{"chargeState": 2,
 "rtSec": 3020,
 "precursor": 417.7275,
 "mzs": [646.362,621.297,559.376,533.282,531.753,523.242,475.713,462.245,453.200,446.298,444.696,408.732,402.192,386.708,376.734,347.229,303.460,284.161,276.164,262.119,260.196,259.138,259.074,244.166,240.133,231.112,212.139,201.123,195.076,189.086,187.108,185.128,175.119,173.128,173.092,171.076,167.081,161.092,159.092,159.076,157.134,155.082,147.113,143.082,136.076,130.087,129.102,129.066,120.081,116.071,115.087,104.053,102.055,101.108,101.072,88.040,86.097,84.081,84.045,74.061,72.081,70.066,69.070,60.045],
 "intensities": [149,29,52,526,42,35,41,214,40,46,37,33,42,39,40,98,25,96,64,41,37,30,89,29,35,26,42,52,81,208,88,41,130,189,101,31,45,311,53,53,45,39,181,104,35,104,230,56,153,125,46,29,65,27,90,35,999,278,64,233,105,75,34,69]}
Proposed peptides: {"TSIAWTR": 0.99}
Modifications: none; Molecular formula: C37H59N11O11; Monoisotopic mass: 833.4396 Da; Share of listed intensity explained: 52%; Backbone bonds with an ion: 5 of 6; Protein: Aryl-phospho-beta-d-glucosidase (BATR1942_17655, A0ABN3ZHN1); Residues: 85-91; Protein's organism: Bacillus atrophaeus; Neutral mass: 833.440 Da
Fragment ions: 175.119 is y1 | 276.164 is y2 | 462.245 is y3 | 533.282 is y4 | 646.362 is y5 | 189.086 is b2 | 259.138 is y2-NH3 | 171.076 is b2-H2O | 284.161 is b3-H2O | 74.061 is a1 | 161.092 is a2 | 157.134 is internal-IA-CO | 173.128 is internal-SI-CO | 185.128 is internal-IA | 201.123 is internal-SI | 60.045 is immonium S | 86.097 is immonium L/I | 159.092 is immonium W

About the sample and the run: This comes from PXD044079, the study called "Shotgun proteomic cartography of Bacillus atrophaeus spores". The origin of the sample is Bacillus atrophaeus ATCC 9372. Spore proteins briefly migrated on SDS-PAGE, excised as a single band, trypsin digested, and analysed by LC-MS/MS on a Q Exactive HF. Digestion protease: trypsin. Measurements were performed with Q Exactive HF as the instrument.